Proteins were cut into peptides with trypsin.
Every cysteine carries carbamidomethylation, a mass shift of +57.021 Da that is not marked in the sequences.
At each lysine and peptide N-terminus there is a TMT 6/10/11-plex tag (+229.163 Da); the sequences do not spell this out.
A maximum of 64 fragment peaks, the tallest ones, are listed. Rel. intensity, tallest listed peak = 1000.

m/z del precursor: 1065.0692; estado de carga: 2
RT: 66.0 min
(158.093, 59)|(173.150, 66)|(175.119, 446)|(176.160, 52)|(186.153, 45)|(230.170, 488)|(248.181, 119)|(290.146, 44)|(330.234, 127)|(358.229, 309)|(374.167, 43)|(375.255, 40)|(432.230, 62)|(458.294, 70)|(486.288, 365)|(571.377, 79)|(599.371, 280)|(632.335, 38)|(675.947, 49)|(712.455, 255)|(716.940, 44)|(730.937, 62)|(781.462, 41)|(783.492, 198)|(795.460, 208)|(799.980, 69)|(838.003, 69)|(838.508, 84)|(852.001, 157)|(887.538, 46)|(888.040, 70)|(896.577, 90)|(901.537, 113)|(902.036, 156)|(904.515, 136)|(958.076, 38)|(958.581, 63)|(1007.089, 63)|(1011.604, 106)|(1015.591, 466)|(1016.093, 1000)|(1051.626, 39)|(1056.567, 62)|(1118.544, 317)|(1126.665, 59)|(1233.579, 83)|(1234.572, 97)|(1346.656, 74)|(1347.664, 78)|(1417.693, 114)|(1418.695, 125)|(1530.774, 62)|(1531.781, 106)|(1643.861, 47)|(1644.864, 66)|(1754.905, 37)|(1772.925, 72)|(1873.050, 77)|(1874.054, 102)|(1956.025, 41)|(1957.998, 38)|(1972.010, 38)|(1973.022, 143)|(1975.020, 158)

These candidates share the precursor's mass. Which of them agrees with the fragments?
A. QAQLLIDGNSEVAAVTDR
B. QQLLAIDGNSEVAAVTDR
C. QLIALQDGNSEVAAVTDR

B.

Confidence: high
Ion assignments: 158.09 y(1)-NH3; 175.12 y(1); 230.17 whole tag; 290.15 y(2); 330.23 a(1); 358.23 b(1); 374.17 y(3)-NH3; 458.29 a(2); 486.29 b(2); 571.38 a(3); 599.37 b(3); 632.34 y(6); 712.46 b(4); 783.49 b(5); 896.58 b(6); 1011.60 b(7); 1056.57 parent-NH3++; 1118.54 y(11); 1233.58 y(12); 1234.57 y(12) isotope; 1346.66 y(13); 1347.66 y(13) isotope; 1417.69 y(14); 1418.70 y(14) isotope; 1530.77 y(15); 1531.78 y(15) isotope; 1643.86 y(16); 1644.86 y(16) isotope; 1754.91 y(17)-NH3